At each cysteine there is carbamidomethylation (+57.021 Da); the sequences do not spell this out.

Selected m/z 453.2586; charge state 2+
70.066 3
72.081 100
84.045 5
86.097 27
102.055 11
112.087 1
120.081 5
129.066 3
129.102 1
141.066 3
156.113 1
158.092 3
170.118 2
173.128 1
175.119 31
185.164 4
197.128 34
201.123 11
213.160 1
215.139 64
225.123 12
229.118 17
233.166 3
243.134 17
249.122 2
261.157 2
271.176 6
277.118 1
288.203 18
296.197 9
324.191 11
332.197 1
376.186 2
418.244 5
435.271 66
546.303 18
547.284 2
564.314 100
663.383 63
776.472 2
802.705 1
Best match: ELVEFLR - 99%
Mods: none; Chemical formula: C42H68N10O12; Mass error: +0.9 ppm; Share of listed intensity explained: 91%; Bonds covered: 6 of 6; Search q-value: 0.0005; From protein: Kinesin motor domain-containing protein (SMACR_04212, A0A8S8ZIR7); Protein positions: 1259-1265; Species: Sordaria macrospora
What each peak is: imm V (72.08); imm E-H2O (84.05); imm L/I (86.10); a1 (102.06); imm R-NH3 (112.09); imm F (120.08); y1-NH3 (158.09); y1 (175.12); internal LV-CO (185.16); internal VE-CO (201.12); internal LV (213.16); a2 (215.14); b2-H2O (225.12); internal VE (229.12); internal FL-CO (233.17); b2 (243.13); internal EF-CO (249.12); internal FL (261.16); y2-NH3 (271.18); internal EF (277.12); y2 (288.20); b3-H2O (324.19); y5^2 (332.20); internal VEF (376.19); y3-NH3 (418.24); y3 (435.27); y4-H2O (546.30); y4-NH3 (547.28); y4 (564.31); y5 (663.38); y6 (776.47)

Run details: This sample is of Sordaria macrospora origin. Recorded for this sample: strain: R19027 (wild type); genotype: wild type; genome: PRJNA391581; material: mycelium; time: 7 days; medium: BMM liquid medium; method: trypsin digestion, pH 8. For digestion, trypsin was used.